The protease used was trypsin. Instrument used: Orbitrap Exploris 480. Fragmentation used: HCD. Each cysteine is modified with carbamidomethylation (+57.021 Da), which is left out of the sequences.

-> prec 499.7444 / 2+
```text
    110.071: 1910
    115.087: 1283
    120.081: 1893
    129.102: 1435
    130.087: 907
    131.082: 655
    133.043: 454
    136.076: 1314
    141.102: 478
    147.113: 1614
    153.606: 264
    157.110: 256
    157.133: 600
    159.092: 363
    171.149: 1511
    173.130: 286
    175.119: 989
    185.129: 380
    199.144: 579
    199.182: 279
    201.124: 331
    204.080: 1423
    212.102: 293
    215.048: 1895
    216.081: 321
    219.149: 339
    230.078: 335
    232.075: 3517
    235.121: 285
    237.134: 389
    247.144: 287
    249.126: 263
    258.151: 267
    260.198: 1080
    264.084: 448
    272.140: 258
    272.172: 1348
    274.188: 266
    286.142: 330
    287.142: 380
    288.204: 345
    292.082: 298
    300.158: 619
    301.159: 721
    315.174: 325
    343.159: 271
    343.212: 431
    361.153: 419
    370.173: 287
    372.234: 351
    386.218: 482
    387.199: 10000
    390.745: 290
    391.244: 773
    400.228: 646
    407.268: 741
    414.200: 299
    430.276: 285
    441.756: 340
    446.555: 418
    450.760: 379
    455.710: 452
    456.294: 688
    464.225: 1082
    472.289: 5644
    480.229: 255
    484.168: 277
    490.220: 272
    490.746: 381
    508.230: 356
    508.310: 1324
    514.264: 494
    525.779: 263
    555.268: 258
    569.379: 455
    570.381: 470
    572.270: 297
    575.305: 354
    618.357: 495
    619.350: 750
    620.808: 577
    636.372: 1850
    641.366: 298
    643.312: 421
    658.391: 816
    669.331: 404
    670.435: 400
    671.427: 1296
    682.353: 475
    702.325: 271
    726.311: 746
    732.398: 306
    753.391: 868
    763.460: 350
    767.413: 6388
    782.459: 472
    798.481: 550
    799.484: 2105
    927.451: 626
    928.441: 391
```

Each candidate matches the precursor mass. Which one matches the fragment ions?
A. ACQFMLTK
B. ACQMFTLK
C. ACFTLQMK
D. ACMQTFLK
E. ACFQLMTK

The answer is D.

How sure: near certain
Assigned peaks: {"y6": 767.413, "b2": 232.075, "F immonium": 120.081, "y5": 636.372, "y1": 147.113, "y1-H2O": 129.102, "a2": 204.080, "y4": 508.310, "y7 2+": 464.225, "y2": 260.198, "y1-NH3": 130.087, "y5-NH3": 619.350, "y3": 407.268, "y7": 927.451, "y5-H2O": 618.357, "C(cam) immonium": 133.043, "y7-NH3 2+": 455.710, "int MQT": 361.153}